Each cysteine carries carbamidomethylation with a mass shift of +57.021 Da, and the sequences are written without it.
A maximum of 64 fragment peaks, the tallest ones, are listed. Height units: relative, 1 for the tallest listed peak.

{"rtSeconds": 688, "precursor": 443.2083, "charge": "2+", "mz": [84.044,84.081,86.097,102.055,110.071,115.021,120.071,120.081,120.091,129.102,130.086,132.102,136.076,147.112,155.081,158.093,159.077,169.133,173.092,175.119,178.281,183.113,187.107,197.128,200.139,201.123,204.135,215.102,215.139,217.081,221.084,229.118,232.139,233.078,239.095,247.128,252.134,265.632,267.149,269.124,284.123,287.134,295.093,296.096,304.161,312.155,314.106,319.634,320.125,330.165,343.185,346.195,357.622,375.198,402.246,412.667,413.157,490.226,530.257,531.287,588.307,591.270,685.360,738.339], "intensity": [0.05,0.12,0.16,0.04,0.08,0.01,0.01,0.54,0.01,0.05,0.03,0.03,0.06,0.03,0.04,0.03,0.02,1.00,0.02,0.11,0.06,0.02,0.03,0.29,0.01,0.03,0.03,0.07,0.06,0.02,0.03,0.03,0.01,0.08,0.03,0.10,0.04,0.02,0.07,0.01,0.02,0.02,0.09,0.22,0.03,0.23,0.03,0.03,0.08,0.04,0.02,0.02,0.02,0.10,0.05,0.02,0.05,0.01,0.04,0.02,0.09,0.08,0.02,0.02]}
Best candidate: FFTDAER, probability 95%
Molecular formula: C40H56N10O13 | Monoisotopic mass: 884.4028 Da | Precursor error: -0.9 ppm | Bonds covered: 6 of 6 | Cleavage: one end was not made by the enzyme | Order not fixed by the main ion series: none
Fragment matches: 120.081: imm F | 175.119: y1 | 375.198: y3 | 591.270: y5 | 267.149: a2 | 84.044: imm E-H2O | 102.055: imm E | 304.161: y2 | 158.093: y1-NH3 | 738.339: y6 | 287.134: y2-NH3 | 490.226: y4

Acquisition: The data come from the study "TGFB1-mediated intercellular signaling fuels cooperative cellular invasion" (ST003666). Species of origin: Homo sapiens. The sample: material: conditioned medium; strain: leader subpopulation. Enzyme: trypsin. These are HCD spectra acquired on Thermo Orbitrap Fusion Lumos Tribrid.